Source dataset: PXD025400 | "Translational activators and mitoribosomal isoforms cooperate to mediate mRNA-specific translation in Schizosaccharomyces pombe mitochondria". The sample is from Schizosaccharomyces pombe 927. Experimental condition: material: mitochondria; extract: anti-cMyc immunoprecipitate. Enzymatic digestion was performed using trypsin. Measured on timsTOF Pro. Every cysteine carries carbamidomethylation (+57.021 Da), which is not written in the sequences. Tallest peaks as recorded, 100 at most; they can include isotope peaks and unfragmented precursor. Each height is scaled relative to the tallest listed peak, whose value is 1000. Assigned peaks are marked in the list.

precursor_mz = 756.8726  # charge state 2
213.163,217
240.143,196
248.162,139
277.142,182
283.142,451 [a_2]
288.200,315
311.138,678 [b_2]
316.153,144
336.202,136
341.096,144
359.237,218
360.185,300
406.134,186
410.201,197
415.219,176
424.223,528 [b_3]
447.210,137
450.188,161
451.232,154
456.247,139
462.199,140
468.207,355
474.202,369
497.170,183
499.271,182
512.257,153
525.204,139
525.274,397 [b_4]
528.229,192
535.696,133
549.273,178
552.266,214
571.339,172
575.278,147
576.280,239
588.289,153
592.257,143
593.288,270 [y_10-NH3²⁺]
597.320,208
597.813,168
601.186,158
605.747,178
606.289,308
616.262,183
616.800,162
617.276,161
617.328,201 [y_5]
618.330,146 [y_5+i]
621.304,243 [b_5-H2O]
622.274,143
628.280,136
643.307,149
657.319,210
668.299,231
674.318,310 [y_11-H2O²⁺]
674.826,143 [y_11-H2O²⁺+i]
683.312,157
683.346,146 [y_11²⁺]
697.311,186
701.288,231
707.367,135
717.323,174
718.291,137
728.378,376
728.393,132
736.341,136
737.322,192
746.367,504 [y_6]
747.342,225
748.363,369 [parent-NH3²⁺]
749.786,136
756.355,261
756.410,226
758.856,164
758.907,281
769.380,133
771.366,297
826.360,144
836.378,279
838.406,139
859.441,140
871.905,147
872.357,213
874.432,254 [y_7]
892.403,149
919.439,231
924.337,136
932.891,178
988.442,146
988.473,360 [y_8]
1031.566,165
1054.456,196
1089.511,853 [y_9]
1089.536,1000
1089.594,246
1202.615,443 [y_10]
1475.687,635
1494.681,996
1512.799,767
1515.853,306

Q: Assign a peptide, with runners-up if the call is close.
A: FYLTNQENNIEK
Estimated probability: 99%

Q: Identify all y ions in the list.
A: y5, y6, y7, y8, y9, y10 and y11.